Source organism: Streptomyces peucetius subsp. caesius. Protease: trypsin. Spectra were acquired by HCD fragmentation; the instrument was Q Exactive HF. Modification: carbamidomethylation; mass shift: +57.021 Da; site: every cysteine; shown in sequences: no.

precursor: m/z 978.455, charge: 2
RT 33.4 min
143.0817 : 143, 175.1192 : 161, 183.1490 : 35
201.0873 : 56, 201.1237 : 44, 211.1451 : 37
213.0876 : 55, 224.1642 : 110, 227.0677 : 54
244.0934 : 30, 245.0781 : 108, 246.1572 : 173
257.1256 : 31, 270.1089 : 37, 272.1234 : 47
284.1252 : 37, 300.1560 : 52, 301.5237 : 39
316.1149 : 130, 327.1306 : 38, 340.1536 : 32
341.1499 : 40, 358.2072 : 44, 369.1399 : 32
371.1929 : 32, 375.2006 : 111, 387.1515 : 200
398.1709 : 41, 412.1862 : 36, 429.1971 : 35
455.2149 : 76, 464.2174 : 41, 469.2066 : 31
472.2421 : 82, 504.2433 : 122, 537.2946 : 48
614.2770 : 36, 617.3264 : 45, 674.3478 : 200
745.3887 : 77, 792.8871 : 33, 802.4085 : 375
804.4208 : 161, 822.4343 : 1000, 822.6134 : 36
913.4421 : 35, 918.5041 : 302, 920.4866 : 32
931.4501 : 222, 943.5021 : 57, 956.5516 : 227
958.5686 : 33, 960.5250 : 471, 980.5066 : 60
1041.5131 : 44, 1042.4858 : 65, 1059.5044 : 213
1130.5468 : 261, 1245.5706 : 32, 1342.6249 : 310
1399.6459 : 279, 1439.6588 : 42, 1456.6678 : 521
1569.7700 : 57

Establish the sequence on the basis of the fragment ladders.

Precursor m/z = 978.455, charge = 2+, neutral mass = 1954.895 Da.

y fragments, read from the C-terminus, starting with one water and one proton (19.018):
y1 175.1192: +156.1014 = R
y2 246.1572: +71.0380 = A
y3 375.2006: +129.0434 = E
y4 504.2433: +129.0427 = E
y5 617.3264: +113.0831 = L/I
y6 674.3478: +57.0214 = G
y7 745.3887: +71.0409 = A
y8 802.4085: +57.0198 = G
y9 931.4501: +129.0416 = E
y10 1059.5044: +128.0543 = Q
y11 1130.5468: +71.0424 = A
y12 1245.5706: +115.0238 = D
y13 1342.6249: +97.0543 = P
y14 1399.6459: +57.0210 = G
y15 1456.6678: +57.0219 = G
Subtract the last y ion from the whole peptide (MH+): 499.23 = a gap, left open

b series read N-terminus first; origin at a proton (1.007):
b2 143.0817: +142.0744 = maybe A + A
b3 272.1234: +129.0417 = E
b4 387.1515: +115.0281 = D
b(n) 614.2770: +227.1255 = a gap, perhaps A + R, or L/I + N, or Q + V

Joining the ladders at b 387.1515 and y 1456.6678: 113.09 = L/I

Together the steps give (142.0744 Da)EDLGGPDAQEGAGLEEAR, with each open stretch written as its mass. L stands for leucine or isoleucine, which have the same mass.

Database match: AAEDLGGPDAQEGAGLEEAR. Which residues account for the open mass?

142.0744 Da is AA, whose residues add up to 142.074.
The peptide's calculated mass is 1954.887 Da.

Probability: 99%
Interpreted peaks: 143.0817 b2 | 175.1192 y1 | 201.0873 internal AE | 213.0876 internal PD | 227.0677 internal ED-H2O | 245.0781 internal ED | 246.1572 y2 | 270.1089 internal GPD | 272.1234 b3 | 284.1252 internal PDA | 300.1560 internal GLE | 316.1149 internal AED | 327.1306 internal GGPD | 369.1399 b4-H2O | 371.1929 internal AGLE | 375.2006 y3 | 387.1515 b4 | 412.1862 internal PDAQ | 429.1971 internal AEDL | 504.2433 y4 | 614.2770 b7 | 617.3264 y5 | 674.3478 y6 | 745.3887 y7 | 802.4085 y8 | 913.4421 y9-H2O | 931.4501 y9 | 1042.4858 y10-NH3 | 1059.5044 y10 | 1130.5468 y11 | 1245.5706 y12 | 1342.6249 y13 | 1399.6459 y14 | 1456.6678 y15